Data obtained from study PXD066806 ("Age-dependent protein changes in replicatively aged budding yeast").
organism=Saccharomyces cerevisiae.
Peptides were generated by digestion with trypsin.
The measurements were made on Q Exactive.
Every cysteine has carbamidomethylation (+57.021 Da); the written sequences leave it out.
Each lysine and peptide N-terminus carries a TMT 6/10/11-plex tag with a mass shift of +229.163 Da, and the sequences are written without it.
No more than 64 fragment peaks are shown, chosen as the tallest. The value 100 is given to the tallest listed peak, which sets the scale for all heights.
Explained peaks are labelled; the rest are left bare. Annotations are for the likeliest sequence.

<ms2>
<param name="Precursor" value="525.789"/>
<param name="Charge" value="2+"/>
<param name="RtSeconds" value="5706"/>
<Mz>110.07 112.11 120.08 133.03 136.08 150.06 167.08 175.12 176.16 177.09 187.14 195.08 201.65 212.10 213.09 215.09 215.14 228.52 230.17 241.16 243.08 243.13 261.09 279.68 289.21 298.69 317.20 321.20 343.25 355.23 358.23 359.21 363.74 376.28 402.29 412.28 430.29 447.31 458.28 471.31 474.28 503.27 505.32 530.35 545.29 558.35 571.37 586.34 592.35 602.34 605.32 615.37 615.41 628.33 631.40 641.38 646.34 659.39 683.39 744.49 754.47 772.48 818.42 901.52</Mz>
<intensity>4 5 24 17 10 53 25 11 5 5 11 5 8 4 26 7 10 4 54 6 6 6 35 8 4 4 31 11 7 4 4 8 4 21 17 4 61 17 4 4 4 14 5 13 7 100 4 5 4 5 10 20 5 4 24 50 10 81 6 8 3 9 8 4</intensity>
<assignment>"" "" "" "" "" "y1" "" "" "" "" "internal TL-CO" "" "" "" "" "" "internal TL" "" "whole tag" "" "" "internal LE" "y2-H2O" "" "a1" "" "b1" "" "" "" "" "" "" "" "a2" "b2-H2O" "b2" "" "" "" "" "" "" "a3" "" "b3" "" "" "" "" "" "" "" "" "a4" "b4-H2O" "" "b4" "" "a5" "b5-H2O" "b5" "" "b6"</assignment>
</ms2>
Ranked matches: {"SIQTLEM": "almost certain, 99%"}
Mods: only the fixed ones | Explained intensity: 60% | Bonds covered: 6 of 6 | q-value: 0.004 | Protein: Glutamine--fructose-6-phosphate aminotransferase [isomerizing] (GFA1, P14742) | Protein positions: 336-342 | Peptide ends: one end was not made by the enzyme | Residues whose order the peaks leave open: none